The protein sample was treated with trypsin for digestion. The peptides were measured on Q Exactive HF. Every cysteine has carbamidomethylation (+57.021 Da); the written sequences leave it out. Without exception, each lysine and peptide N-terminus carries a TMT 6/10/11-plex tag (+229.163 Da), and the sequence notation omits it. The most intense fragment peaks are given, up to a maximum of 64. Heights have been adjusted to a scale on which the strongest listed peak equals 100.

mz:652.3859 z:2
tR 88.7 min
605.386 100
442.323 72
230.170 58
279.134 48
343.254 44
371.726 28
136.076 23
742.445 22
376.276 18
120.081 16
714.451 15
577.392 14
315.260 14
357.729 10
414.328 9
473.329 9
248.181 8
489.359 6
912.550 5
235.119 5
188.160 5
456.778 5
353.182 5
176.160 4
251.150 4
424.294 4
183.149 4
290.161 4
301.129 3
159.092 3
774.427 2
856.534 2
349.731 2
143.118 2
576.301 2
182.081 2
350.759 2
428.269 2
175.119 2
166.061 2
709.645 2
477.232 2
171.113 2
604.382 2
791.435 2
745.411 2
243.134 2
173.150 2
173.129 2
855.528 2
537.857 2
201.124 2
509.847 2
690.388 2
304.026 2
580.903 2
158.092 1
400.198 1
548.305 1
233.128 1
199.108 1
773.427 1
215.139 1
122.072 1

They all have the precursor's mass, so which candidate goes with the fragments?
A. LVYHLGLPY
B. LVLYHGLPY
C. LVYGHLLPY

Option A. The b and y ion matches total 11 for A, 8 for B and 7 for C.

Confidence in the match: firm
Identified fragments: 136.076: Imm-Y, 143.118: internal LG-CO, 171.113: internal LG, 182.081: y1, 230.170: intact tag, 251.150: internal HL, 279.134: y2, 301.129: internal YH, 315.260: a1, 343.254: b1, 371.726: b4 2+, 400.198: internal VYH, 414.328: a2, 428.269: b5 2+, 442.323: b2, 456.778: b6 2+, 577.392: a3, 605.386: b3, 714.451: a4, 742.445: b4, 855.528: b5, 912.550: b6